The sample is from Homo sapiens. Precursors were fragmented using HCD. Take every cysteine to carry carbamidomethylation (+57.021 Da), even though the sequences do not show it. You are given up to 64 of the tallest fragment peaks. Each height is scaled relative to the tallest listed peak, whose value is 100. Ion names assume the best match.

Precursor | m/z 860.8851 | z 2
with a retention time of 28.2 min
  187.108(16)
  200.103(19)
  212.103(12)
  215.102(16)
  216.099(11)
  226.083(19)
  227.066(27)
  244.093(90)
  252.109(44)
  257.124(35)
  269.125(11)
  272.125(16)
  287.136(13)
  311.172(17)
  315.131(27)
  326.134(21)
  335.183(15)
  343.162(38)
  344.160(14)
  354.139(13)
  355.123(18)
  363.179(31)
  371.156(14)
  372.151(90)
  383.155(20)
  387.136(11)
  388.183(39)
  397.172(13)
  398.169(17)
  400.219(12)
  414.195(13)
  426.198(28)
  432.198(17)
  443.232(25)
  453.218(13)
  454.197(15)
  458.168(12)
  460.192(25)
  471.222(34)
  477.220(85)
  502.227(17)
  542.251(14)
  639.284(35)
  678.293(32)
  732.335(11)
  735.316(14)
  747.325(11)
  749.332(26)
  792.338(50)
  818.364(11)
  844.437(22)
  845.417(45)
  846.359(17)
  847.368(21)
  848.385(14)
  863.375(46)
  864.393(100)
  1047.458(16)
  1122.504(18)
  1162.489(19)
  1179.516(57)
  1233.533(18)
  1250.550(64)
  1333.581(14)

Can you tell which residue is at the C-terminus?
Asparagine, symbol N.

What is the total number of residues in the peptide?
Length: 19 residues.

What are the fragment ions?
{"y4": 388.183, "y5": 502.227, "y6": 639.284, "y9": 864.393, "y12": 1122.504, "y13": 1179.516, "y14": 1250.550, "b3": 257.124, "b4": 372.151, "b5": 471.222, "b6": 542.251, "b15": 1333.581, "y4-NH3": 371.156, "y8-H2O": 749.332, "y9-NH3": 847.368, "y11-H2O": 1047.458, "y13-NH3": 1162.489, "y14-NH3": 1233.533, "b4-H2O": 354.139, "b4-NH3": 355.123, "b5-NH3": 454.197, "int(DV-CO)": 187.108, "int(AQ)": 200.103, "int(NP)": 212.103, "int(DV)": 215.102, "int(QD-CO)": 216.099, "int(QD)": 244.093, "int(HN)": 252.109, "int(NPG)": 269.125, "int(AQD)": 315.131, "int(QDV)": 343.162, "int(PGAH)": 363.179, "int(AQDV)": 414.195, "int(PGAHN)": 477.220}

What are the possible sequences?
GAQDVAGGSNPGAHNPSAN
Probability: 99%
Runners-up: n/a

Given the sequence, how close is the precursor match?
Taking 860.8853 as the calculated m/z, the error equals -0.3 ppm.

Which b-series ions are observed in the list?
b3, b4, b5, b6 and b15.

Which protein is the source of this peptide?
Insulin receptor substrate 4 (IRS4, O14654), residues 1177 to 1195.

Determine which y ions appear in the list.
y4, y5, y6, y9, y12, y13 and y14.